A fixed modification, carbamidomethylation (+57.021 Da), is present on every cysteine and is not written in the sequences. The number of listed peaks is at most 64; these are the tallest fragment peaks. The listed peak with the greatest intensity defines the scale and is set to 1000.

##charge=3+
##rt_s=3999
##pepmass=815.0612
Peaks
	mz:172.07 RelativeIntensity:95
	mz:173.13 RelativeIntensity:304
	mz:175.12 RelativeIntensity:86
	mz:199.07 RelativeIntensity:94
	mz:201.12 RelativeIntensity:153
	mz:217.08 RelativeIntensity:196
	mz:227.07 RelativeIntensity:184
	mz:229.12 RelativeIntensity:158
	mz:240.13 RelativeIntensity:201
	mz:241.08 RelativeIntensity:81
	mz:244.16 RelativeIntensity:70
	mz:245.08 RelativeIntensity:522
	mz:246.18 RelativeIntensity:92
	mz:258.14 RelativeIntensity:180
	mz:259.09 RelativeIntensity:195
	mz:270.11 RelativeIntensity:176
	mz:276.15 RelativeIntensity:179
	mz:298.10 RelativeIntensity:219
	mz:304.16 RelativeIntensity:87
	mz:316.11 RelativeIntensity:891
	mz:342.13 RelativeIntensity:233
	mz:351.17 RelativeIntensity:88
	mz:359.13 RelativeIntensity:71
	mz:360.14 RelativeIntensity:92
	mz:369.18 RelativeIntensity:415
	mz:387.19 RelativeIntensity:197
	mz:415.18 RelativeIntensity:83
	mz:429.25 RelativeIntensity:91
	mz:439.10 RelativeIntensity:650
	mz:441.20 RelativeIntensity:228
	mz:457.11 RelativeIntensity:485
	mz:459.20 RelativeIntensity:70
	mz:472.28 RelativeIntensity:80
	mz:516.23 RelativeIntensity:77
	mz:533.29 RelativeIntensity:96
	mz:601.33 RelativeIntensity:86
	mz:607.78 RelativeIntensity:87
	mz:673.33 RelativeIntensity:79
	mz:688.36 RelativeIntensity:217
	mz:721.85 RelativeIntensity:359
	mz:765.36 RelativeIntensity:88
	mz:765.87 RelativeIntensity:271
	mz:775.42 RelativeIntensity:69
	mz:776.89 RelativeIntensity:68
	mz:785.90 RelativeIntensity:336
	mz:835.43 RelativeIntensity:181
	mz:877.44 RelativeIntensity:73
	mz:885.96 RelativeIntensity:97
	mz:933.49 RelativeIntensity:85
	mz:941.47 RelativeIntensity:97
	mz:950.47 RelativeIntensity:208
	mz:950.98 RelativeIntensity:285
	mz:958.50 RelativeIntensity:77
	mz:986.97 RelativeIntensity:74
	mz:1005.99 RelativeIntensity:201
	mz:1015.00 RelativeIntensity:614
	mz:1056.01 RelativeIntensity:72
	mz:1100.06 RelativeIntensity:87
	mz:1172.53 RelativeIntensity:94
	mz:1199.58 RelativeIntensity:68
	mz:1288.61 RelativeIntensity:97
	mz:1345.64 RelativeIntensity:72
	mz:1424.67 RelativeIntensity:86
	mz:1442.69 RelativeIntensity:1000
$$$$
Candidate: EDAVEETVKPGPEEGTLEKEEK
Assignment confidence: confident
Modified residues: none; Calculated monoisotopic mass: 2442.1650 Da; Precursor error: -1.3 ppm; Bonds covered: 14 of 21; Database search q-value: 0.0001; Neutral mass: 2442.162 Da; Residues whose order the peaks leave open: E1-D2, P12-E14, G15-T16, L17-E18, K19-E20, E21-K22
Peak labels:
y2	276.15
y4	533.29
y6	775.42
y8	933.49
y11	1288.61
y12	1345.64
y12(2+)	673.33
y13	1442.69
y13(2+)	721.85
y14(2+)	785.90
y15(2+)	835.43
y16(2+)	885.96
y17(2+)	950.47
y18(2+)	1015.00
y20(2+)	1100.06
b2	245.08
b3	316.11
b4	415.18
y2-H2O	258.14
y3-H2O	387.19
y13-H2O	1424.67
y14-H2O(2+)	776.89
y16-NH3(2+)	877.44
y17-H2O(2+)	941.47
y18-H2O(2+)	1005.99
y19-NH3(2+)	1056.01
b2-H2O	227.07
b3-H2O	298.10
a2	217.08
TV-CO internal	173.13
TV internal	201.12
VE internal	229.12
EE-H2O internal	241.08
EE internal	259.09
EET-H2O internal	342.13
EET internal	360.14
VEET internal	459.20
EKEE internal	516.23
y17(2+) isotope	950.98

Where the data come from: Species in the dataset: Macaca mulatta and Rattus norvegicus. Sample details: material: dorsolateral prefrontal cortex; time: 7 years of age; age group: young; extract: heat-stable fraction, TiO2 phosphopeptide enrichment. Digestion was done with trypsin. MS instrument: Q Exactive.